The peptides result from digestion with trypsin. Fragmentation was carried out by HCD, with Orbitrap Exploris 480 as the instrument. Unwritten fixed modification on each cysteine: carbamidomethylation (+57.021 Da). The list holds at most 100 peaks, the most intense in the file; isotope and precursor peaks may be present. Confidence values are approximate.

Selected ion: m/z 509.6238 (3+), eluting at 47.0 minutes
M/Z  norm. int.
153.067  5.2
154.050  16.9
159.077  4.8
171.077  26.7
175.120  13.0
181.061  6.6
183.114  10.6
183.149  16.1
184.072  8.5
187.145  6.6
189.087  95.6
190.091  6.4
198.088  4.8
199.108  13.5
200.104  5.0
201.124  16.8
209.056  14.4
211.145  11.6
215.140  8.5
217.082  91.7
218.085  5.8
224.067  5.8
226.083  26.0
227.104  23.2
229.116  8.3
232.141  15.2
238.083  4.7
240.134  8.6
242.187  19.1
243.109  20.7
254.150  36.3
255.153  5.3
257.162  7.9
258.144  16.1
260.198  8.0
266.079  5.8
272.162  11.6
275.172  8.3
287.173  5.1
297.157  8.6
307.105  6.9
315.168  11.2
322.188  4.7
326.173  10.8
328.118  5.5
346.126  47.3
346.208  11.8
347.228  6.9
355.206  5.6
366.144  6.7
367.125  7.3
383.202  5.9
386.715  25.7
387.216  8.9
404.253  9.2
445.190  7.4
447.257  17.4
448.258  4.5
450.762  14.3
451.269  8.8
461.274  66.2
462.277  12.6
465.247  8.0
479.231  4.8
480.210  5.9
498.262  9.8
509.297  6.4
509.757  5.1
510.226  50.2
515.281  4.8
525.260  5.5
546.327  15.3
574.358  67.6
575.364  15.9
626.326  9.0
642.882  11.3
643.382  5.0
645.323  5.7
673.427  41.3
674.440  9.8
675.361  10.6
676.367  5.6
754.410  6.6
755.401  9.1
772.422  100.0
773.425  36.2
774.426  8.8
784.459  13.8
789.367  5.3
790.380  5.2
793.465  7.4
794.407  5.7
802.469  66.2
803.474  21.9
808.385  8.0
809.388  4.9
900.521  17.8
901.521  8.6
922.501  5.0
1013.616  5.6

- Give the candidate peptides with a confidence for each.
  NQGTLLKPEVTAQK
Reliability: 0.99
Other possibilities: n/a

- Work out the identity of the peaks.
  {"226.083": "b2-NH3", "243.109": "b2", "254.150": "int. GTL-H2O", "255.153": "int. GTL-H2O isotope", "257.162": "y2-H2O", "258.144": "y2-NH3", "272.162": "int. GTL", "275.172": "y2", "326.173": "int. PEV", "346.208": "y3", "386.715": "y7++", "387.216": "y7++ isotope", "447.257": "y4", "448.258": "y4 isotope", "450.762": "y8++", "546.327": "y5", "642.882": "y12++", "643.382": "y12++ isotope", "754.410": "y7-H2O", "755.401": "y7-NH3", "772.422": "y7", "773.425": "y7 isotope", "774.426": "y7 2nd isotope", "900.521": "y8", "901.521": "y8 isotope"}
Probable second peptide in the scan: SEEVIGGSIK [z=2] - b2 217.082, y2 260.198, b3 346.126, y3 347.228, y4 404.253, y5 461.274, y6 574.358, y7 673.427, y8 802.469